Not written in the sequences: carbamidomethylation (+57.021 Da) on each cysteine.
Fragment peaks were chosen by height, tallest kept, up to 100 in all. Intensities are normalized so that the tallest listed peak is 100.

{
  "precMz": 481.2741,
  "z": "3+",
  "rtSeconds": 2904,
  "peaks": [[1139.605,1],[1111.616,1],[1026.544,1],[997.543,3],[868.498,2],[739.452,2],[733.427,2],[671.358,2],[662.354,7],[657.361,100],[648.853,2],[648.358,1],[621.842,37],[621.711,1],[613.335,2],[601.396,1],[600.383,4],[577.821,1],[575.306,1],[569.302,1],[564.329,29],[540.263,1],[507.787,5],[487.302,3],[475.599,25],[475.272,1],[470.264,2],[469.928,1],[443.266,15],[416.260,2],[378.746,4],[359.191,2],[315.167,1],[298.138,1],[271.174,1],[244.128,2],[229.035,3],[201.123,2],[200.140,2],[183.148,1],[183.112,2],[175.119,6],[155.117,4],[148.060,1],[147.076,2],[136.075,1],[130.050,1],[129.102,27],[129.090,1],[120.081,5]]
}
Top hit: KADIEERLAQLR
Probability correct: 0.99
Modifications: none | Molecular formula: C61H108N20O20 | Calculated monoisotopic mass: 1440.8049 Da | Precursor error: -3.1 ppm | Intensity explained: 77% | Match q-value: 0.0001 | From protein: Plectin (PLEC, Q15149)
Annotated peaks:
- 657.361: y11^2
- 621.842: y10^2
- 564.329: y9^2
- 475.599: p-NH3^3
- 443.266: y7^2
- 175.119: y1
- 507.787: y8^2
- 378.746: y6^2
- 600.383: y5
- 487.302: y4
- 997.543: y8-NH3
- 868.498: y7-NH3
- 183.112: b2-NH3
- 416.260: y3
- 613.335: y10-NH3^2
- 200.140: b2
- 739.452: y6-NH3
- 648.853: y11-NH3^2
- 1026.544: b9
- 271.174: y2-NH3
- 648.358: y11-H2O^2
- 569.302: b10-NH3^2
- 298.138: b3-NH3
- 475.272: p-H2O^3
- 540.263: b5-NH3
- 315.167: b3

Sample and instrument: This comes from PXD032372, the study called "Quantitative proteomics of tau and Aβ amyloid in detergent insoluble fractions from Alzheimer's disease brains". Sample organism: Homo sapiens. Sample details: material: frontal cortex; clinical group: Alzheimer's disease. Digestion: Lys-N. Precursors were fragmented using HCD; instrument: Orbitrap Eclipse.